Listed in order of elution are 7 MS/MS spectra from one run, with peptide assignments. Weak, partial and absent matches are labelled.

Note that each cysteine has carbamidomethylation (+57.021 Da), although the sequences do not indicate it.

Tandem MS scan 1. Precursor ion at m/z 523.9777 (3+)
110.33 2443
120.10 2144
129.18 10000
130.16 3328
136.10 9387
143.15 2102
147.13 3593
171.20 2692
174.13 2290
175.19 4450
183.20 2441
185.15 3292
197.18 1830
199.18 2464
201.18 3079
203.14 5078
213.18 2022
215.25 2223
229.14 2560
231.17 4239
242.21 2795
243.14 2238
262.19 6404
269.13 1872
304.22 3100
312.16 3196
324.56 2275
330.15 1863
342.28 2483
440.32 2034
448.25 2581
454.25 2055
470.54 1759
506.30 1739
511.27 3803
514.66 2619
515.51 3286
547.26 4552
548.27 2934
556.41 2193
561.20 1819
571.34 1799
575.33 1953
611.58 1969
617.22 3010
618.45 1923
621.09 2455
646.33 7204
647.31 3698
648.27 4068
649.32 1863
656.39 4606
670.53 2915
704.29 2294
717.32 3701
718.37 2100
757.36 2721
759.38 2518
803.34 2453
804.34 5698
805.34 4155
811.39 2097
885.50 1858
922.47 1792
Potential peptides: {"TEVELLKTPNLGKK": 0.98}
Mods: none | Calculated monoisotopic mass: 1568.9138 Da | Mass error: -1.6 ppm | Explained intensity: 27% | Organism: Escherichia coli | Order not shown by the fragments: T1-E2, N10-G12
Assigned peaks:
110.33 2443 "none"
120.10 2144 "none"
129.18 10000 "y1-H2O"
130.16 3328 "none"
136.10 9387 "none"
143.15 2102 "none"
147.13 3593 "y1"
171.20 2692 "none"
174.13 2290 "none"
175.19 4450 "none"
183.20 2441 "none"
185.15 3292 "none"
197.18 1830 "none"
199.18 2464 "none"
201.18 3079 "none"
203.14 5078 "a2"
213.18 2022 "b2-H2O"
215.25 2223 "none"
229.14 2560 "none"
231.17 4239 "b2"
242.21 2795 "none"
243.14 2238 "none"
262.19 6404 "none"
269.13 1872 "none"
304.22 3100 "none"
312.16 3196 "b3-H2O"
324.56 2275 "none"
330.15 1863 "b3"
342.28 2483 "none"
440.32 2034 "none"
448.25 2581 "none"
454.25 2055 "none"
470.54 1759 "none"
506.30 1739 "b9++"
511.27 3803 "none"
514.66 2619 "none"
515.51 3286 "none"
547.26 4552 "none"
548.27 2934 "none"
556.41 2193 "y10++"
561.20 1819 "none"
571.34 1799 "none"
575.33 1953 "none"
611.58 1969 "none"
617.22 3010 "none"
618.45 1923 "none"
621.09 2455 "y11++"
646.33 7204 "none"
647.31 3698 "none"
648.27 4068 "b12++"
649.32 1863 "none"
656.39 4606 "y6"
670.53 2915 "y12++"
704.29 2294 "none"
717.32 3701 "none"
718.37 2100 "none"
757.36 2721 "y7"
759.38 2518 "none"
803.34 2453 "none"
804.34 5698 "none"
805.34 4155 "none"
811.39 2097 "none"
885.50 1858 "y8"
922.47 1792 "none"

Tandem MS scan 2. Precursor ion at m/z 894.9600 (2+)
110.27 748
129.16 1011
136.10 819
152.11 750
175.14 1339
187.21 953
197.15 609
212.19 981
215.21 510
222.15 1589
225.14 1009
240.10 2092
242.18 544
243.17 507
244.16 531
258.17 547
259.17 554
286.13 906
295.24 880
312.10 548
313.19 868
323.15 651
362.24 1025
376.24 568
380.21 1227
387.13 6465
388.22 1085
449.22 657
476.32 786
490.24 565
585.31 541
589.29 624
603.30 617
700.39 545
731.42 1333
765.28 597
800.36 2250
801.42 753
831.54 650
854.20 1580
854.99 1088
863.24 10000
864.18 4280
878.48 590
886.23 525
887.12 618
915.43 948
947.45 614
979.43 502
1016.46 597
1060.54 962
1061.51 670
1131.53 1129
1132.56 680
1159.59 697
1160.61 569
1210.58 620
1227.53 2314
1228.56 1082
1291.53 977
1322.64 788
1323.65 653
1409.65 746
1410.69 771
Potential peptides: no reliable match

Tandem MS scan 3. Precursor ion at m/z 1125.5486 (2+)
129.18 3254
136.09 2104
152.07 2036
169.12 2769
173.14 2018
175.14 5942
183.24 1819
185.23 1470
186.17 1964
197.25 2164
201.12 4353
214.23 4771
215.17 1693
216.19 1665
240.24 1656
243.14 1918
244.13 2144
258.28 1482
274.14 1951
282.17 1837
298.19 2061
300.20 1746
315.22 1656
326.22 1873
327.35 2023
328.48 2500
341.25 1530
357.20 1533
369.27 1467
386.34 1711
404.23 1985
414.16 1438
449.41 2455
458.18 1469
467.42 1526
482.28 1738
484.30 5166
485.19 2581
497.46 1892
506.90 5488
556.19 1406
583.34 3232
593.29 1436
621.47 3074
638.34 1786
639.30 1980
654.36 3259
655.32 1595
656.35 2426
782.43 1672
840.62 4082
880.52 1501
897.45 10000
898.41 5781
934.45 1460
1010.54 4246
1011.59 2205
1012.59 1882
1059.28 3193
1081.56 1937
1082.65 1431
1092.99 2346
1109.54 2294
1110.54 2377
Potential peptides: unknown

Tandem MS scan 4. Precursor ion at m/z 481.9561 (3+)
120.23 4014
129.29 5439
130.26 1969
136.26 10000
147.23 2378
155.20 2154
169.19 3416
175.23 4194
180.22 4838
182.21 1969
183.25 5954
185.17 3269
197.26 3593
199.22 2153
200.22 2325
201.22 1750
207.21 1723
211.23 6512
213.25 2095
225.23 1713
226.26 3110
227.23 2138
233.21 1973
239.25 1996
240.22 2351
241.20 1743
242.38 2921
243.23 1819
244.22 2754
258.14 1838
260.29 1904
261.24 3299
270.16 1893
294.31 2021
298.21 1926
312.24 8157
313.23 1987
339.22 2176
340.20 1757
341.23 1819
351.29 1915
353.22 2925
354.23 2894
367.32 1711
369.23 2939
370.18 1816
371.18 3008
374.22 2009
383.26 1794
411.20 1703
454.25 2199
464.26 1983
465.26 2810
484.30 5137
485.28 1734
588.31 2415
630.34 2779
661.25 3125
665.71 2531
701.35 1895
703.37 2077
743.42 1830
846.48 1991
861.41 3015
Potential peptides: {"YAKPGALLEQLLK": 0.55}
Assigned peaks:
120.23 4014 "none"
129.29 5439 "none"
130.26 1969 "none"
136.26 10000 "imm. Y"
147.23 2378 "y1"
155.20 2154 "none"
169.19 3416 "none"
175.23 4194 "none"
180.22 4838 "none"
182.21 1969 "b3++"
183.25 5954 "none"
185.17 3269 "none"
197.26 3593 "none"
199.22 2153 "none"
200.22 2325 "none"
201.22 1750 "none"
207.21 1723 "none"
211.23 6512 "none"
213.25 2095 "none"
225.23 1713 "none"
226.26 3110 "none"
227.23 2138 "none"
233.21 1973 "none"
239.25 1996 "none"
240.22 2351 "none"
241.20 1743 "none"
242.38 2921 "none"
243.23 1819 "none"
244.22 2754 "none"
258.14 1838 "none"
260.29 1904 "y2"
261.24 3299 "none"
270.16 1893 "none"
294.31 2021 "none"
298.21 1926 "none"
312.24 8157 "none"
313.23 1987 "none"
339.22 2176 "none"
340.20 1757 "none"
341.23 1819 "none"
351.29 1915 "b7++"
353.22 2925 "none"
354.23 2894 "none"
367.32 1711 "none"
369.23 2939 "none"
370.18 1816 "none"
371.18 3008 "none"
374.22 2009 "none"
383.26 1794 "none"
411.20 1703 "none"
454.25 2199 "none"
464.26 1983 "y8++"
465.26 2810 "none"
484.30 5137 "none"
485.28 1734 "none"
588.31 2415 "b6"
630.34 2779 "y5"
661.25 3125 "none"
665.71 2531 "none"
701.35 1895 "b7"
703.37 2077 "none"
743.42 1830 "y6"
846.48 1991 "none"
861.41 3015 "none"

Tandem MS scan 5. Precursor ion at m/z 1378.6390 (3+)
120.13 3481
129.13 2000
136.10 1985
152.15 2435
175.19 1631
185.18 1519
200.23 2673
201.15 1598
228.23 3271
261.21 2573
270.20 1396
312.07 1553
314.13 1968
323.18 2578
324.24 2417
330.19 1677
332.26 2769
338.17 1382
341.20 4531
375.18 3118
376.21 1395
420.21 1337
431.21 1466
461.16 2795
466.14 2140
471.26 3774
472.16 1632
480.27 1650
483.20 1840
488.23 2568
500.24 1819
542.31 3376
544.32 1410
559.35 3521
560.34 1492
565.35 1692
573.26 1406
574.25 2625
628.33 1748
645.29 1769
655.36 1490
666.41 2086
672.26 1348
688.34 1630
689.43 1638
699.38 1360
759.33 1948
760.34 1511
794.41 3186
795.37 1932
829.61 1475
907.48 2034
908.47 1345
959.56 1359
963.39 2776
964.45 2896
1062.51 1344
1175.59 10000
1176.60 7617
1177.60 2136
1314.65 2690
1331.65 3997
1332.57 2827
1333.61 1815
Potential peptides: none found

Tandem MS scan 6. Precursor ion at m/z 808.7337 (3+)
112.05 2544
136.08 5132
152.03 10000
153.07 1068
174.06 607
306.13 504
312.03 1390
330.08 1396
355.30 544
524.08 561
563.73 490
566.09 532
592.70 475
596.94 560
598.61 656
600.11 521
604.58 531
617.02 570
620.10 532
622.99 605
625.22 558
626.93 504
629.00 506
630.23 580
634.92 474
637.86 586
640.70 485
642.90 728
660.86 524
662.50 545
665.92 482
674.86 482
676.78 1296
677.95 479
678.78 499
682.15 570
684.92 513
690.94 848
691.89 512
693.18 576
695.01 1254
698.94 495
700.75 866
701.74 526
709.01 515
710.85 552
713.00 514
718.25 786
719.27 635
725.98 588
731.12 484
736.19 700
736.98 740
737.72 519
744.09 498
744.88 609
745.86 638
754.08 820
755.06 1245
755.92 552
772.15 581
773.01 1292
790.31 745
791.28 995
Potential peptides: unidentified

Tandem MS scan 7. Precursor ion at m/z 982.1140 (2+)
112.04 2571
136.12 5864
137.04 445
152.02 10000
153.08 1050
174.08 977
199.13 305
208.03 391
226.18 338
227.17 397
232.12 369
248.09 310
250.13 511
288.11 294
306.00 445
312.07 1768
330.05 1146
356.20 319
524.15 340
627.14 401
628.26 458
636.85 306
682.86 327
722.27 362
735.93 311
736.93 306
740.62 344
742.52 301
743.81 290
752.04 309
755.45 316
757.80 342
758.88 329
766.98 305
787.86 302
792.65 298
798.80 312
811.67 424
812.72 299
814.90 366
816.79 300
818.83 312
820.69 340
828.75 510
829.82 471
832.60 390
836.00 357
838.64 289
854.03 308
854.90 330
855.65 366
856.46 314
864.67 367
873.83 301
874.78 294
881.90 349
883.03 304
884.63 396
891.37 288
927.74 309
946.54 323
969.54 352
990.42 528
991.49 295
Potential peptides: unknown

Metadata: The sample under study is from Escherichia coli. Clinical Escherichia coli and Klebsiella pneumoniae isolates were profiled by whole genome sequencing, broth microdilution susceptibility testing and shotgun proteomics to see which antimicrobial resistance proteins can be detected by LC-MS/MS and explain resistance to beta-lactams, aminoglycosides and fluoroquinolones. Protein abundances, including porins, were compared between resistant and susceptible isolates. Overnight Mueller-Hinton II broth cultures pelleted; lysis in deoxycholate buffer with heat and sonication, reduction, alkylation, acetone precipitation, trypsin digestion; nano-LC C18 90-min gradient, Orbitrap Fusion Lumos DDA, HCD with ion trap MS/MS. Conditions of this sample: material: cell pellet; medium: Mueller-Hinton II broth; time: overnight culture. The proteins had been digested by trypsin. Note that the data were acquired on Orbitrap Fusion Lumos with HCD fragmentation. Low-resolution MS/MS; allow 0.5 m/z on fragment masses.